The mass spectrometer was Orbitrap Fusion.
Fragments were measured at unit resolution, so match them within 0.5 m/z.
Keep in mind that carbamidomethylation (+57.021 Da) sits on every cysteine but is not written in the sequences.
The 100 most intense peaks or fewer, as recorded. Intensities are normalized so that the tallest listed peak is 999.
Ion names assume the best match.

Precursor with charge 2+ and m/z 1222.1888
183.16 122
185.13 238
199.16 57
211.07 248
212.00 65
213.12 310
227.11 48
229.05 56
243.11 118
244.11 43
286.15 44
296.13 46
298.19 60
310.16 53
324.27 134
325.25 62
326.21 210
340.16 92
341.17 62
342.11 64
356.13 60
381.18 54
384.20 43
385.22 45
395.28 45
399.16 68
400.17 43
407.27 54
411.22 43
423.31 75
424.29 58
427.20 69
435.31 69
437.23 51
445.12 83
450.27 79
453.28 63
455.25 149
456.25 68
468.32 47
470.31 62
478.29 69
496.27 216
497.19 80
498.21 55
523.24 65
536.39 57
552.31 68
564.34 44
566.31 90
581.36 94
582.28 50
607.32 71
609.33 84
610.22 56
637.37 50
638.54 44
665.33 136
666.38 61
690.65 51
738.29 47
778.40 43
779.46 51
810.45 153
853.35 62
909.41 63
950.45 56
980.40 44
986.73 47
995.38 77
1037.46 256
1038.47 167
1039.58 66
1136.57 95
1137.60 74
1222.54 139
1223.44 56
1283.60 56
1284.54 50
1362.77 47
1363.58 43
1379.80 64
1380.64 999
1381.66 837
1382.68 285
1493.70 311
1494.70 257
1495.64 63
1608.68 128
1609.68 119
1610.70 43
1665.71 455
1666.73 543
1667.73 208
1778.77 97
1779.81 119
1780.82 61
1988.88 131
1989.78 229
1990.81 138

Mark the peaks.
{"445.12": "y3 +FIR[Label:13C(6)15N(4)]", "810.45": "y6 +SMF", "909.41": "y7 +V", "980.40": "y8 +A", "1037.46": "y9 +G", "1136.57": "y10 +V", "1283.60": "y11 +F", "1380.64": "y12 +P", "1493.70": "y13 +L", "1608.68": "y14 +D", "1665.71": "y15 +G", "1778.77": "y16 +I", "1988.88": "y18 +PL", "213.12": "b2 +VI", "326.21": "b3 +L", "455.25": "b4 +E", "552.31": "b5 +P", "665.33": "b6 +L", "778.40": "b7 +I", "950.45": "b9 +GD", "1362.77": "y12-18", "437.23": "b4-18", "637.37": "a6", "185.13": "y1 or a2", "666.38": "b6+i", "1038.47": "y9+i", "1137.60": "y10+i", "1284.54": "y11+i", "1381.66": "y12+i", "1494.70": "y13+i", "1609.68": "y14+i", "1666.73": "y15+i", "1779.81": "y16+i"}

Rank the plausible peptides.
VILEPLIGDLPFVGAVSMFFIR[Label:13C(6)15N(4)]
Estimated confidence: near certain
Other possibilities: none in contention

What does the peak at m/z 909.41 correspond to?
Peak at m/z 909.41, assigned y7: the last 7 residues (VSMFFIR), charge 1+.

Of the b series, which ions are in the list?
b2, b3, b4, b5, b6, b7 and b9.

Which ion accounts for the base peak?
For m/z 1380.64, the assignment is y12: the last 12 residues (PFVGAVSMFFIR), charge 1+.

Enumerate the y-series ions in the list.
y3, y6, y7, y8, y9, y10, y11, y12, y13, y14, y15, y16 and y18.